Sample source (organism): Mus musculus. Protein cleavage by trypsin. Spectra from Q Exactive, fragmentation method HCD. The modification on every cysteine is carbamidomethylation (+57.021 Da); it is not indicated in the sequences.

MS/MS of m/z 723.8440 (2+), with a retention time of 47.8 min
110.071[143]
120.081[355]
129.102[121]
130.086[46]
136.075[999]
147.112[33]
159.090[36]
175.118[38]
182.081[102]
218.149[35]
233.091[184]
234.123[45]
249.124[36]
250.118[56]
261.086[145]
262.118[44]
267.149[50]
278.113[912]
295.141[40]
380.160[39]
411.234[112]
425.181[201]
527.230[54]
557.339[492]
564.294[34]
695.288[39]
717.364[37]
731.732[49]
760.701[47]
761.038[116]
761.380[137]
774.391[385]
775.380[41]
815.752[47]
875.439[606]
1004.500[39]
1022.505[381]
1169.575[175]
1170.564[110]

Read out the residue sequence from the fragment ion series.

The precursor at m/z 723.8440 with charge 2+ has a neutral mass of 1445.673 Da.

Here is the y series, read from the C-terminus and starting from water plus a proton (19.018):
y1 147.112: +128.094 = K
y2 218.149: +71.037 = A
y 557.339: +339.190 = a gap, left open
y 717.364: +160.025 = C(+57.02)
y 774.391: +57.027 = G
y 875.439: +101.048 = T
y 1022.505: +147.066 = F
y 1169.575: +147.070 = F
From the final y ion to the whole peptide (MH+): 277.11 = perhaps N + Y (order unknown)

b-ion series, N-terminus onward, starting at 1.007 (a proton):
b2 278.113: +277.106 = perhaps N + Y (order unknown)
b3 425.181: +147.068 = F

Putting the steps together: <gap 277.106>FFTGC<gap 339.190>AK. This is not a full sequence.

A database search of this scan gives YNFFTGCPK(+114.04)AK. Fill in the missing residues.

277.106 Da is YN, whose residues add up to 277.106.
339.190 Da is PK(+114.04), whose residues add up to 339.191.
Calculated mass 1445.676 Da; observed 1445.673 Da.

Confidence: secure, 99%
Fragment assignments:
mz,ion
136.075,immonium Y
278.113,b2
875.439,y7
557.339,y4
774.391,y6
1022.505,y8
120.081,immonium F
425.181,b3
1169.575,y9
261.086,b2-NH3
129.102,y1-H2O
411.234,int PK(+114.04)A
250.118,a2
267.149,int FF-CO
130.086,y1-NH3
234.123,int NF-CO
262.118,int NF
295.141,int FF
1004.500,y8-H2O
717.364,y5
249.124,int FT
218.149,y2
147.112,y1